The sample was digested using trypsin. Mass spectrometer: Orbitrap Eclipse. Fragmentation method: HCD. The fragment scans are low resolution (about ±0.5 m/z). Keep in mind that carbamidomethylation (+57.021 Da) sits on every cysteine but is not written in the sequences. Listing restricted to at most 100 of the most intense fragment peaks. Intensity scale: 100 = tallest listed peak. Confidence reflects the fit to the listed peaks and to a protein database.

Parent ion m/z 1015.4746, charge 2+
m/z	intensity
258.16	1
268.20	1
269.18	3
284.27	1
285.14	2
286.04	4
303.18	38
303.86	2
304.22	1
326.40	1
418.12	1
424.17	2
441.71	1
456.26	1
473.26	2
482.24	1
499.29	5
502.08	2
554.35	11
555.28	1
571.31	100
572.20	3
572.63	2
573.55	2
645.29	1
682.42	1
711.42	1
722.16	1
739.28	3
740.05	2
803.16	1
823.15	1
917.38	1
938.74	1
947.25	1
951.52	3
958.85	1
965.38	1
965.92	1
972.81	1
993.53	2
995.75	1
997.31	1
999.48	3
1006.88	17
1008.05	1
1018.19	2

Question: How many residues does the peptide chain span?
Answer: Residues: 16.

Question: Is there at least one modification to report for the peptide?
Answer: No modifications to list.

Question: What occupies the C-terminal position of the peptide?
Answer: It is arginine (R).

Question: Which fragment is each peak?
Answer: {"y2": 303.18, "b5": 571.31, "b7": 739.28, "b9": 999.48, "b2-NH3": 269.18, "b5-NH3": 554.35, "b5-NH3+i": 555.28, "b5+i": 572.20}

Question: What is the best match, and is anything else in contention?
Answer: REGIDPAPYYWYTDQR
Chance of being right: 99%

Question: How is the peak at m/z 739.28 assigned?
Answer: At m/z 739.28 the ion is b7, which denotes the first 7 residues (REGIDPA), charge 1+.

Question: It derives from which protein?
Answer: Asparagine--tRNA ligase, cytoplasmic (Nars1, Q8BP47), residues 502 to 517.

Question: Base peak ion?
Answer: The signal at m/z 571.31 is annotated b5: the first 5 residues (REGID), charge 1+.